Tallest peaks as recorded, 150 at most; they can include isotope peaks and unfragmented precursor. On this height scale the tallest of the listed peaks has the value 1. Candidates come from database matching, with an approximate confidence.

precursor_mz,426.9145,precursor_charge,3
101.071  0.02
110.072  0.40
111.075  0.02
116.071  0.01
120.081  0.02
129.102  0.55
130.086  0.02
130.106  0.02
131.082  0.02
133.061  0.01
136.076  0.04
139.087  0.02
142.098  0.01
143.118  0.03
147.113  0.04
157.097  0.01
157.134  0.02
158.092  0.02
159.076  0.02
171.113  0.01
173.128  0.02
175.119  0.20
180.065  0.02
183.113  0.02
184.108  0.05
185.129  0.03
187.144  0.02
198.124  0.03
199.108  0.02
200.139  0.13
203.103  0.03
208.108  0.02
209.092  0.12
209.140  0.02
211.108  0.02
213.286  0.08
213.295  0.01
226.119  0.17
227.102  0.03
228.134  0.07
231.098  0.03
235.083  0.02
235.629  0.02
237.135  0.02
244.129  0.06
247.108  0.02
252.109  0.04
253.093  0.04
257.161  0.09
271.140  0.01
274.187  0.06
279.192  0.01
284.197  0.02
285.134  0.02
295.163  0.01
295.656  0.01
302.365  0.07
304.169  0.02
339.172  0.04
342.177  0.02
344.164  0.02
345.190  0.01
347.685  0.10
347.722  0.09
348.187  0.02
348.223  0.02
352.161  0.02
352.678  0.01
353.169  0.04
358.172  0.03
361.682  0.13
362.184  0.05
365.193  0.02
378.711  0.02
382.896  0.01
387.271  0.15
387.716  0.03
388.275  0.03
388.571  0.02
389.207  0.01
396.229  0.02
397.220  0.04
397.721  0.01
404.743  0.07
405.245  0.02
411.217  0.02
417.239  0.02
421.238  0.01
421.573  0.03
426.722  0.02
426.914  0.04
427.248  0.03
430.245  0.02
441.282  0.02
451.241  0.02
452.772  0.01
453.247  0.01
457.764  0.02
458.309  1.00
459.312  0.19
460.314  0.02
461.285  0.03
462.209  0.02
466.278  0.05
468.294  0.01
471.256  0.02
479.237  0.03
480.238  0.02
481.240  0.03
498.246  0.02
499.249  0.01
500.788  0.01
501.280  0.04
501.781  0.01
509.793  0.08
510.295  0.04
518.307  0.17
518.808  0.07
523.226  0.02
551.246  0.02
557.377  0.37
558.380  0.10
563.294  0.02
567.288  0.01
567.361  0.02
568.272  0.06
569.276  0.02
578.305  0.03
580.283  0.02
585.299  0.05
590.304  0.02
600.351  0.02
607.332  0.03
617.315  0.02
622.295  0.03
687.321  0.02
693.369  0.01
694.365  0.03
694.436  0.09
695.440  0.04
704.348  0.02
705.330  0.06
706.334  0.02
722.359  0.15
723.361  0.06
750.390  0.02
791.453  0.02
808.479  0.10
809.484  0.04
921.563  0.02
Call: DKNLNHVAIVR
Confidence: 0.99
Elemental formula: C55H95N19O16; Bond coverage: 10 of 10; Measured neutral mass: 1277.722 Da; Order taken from the database: none
Ion assignments:
mz,ion
458.309,y4
110.072,H immonium
557.377,y5
175.119,y1
459.312,y4 13C
226.119,b2-H2O
518.307,y9++
387.271,y3
722.359,b6
200.139,int(NL-CO)
361.682,b6++
808.479,y7
558.380,y5 13C
694.436,y6
347.722,y6++
257.161,y2-NH3
509.793,y9-NH3++
518.808,y9++ 13C
228.134,int(NL)
404.743,y7++
244.129,b2
705.330,b6-NH3
274.187,y2
723.361,b6 13C
568.272,b5-NH3
362.184,b6++ 13C
585.299,b5
510.295,y9-NH3++ 13C
695.440,y6 13C
809.484,y7 13C
353.169,b6-NH3++
426.914,prec+++
252.109,int(NH)
479.237,int(NLNH)
227.102,b2-NH3
694.365,a6
427.248,prec+++ 13C
143.118,int(VA-CO)
358.172,b3
461.285,y8++
185.129,int(AI)
388.275,y3 13C
706.334,b6-NH3 13C
396.229,y7-NH3++
237.135,int(HV)
284.197,int(VAI)
348.223,y6++ 13C
471.256,b4
157.134,int(AI-CO)
441.282,y4-NH3
388.571,y10+++
209.140,int(HV-CO)
342.177,int(NLN)
405.245,y7++ 13C
921.563,y8
158.092,y1-NH3
791.453,y7-NH3
569.276,b5-NH3 13C
411.217,b7++
365.193,int(LNH)
480.238,int(NLNH) 13C
460.314,y4 13C2
111.075,H immonium 13C
704.348,b6-H2O
171.113,int(VA)
279.192,y5++
567.288,b5-H2O
452.772,y8-NH3++
352.678,b6-H2O++
453.247,b4-H2O
421.238,prec-NH3+++

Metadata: Origin (species): Legionella pneumophila. The sample was digested using trypsin. Fragmentation: HCD; instrument: Q Exactive.